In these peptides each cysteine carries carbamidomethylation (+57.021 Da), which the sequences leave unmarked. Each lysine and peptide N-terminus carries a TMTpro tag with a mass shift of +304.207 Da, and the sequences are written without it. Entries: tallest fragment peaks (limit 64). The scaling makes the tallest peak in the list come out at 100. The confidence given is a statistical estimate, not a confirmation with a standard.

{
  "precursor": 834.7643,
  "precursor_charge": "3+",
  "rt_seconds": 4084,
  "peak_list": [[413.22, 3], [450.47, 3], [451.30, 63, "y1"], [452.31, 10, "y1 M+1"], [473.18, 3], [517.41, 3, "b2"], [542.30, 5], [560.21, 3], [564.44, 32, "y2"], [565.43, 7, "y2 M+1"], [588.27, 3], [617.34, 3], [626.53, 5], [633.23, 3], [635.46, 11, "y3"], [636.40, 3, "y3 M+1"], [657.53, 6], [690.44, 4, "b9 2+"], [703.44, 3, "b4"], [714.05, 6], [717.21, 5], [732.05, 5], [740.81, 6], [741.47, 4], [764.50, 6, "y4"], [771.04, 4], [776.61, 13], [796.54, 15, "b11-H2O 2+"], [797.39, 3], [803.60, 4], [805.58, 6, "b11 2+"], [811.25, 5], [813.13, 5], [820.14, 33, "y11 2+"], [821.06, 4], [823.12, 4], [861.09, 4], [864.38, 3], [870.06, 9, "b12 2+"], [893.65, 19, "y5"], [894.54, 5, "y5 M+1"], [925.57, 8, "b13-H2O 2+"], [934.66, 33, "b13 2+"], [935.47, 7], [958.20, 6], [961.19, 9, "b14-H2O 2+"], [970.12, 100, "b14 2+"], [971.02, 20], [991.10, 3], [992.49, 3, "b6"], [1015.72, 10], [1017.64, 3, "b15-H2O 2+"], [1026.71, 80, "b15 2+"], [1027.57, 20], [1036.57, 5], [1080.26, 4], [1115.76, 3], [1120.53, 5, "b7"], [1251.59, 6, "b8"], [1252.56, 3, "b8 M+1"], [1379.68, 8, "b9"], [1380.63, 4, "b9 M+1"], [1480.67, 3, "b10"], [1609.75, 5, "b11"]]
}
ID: IVDACEQMQTEEEAIK
Match probability: 0.99
Modifications: only the fixed ones; Monoisotopic mass: 2501.2639 Da; Precursor mass error: +2.9 ppm; Bond coverage: 13 of 15; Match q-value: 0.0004; Protein: Cone cGMP-specific 3',5'-cyclic phosphodiesterase subunit alpha' (PDE6C, P51160); Protein's organism: Homo sapiens

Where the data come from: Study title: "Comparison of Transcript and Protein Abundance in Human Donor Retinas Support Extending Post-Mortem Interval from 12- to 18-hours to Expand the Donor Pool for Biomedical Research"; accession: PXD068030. The origin of the sample is Homo sapiens. Enzyme used for proteolysis: trypsin. The instrument was Orbitrap Eclipse, and the fragmentation method was CID. Fragment m/z values are accurate only to about 0.5.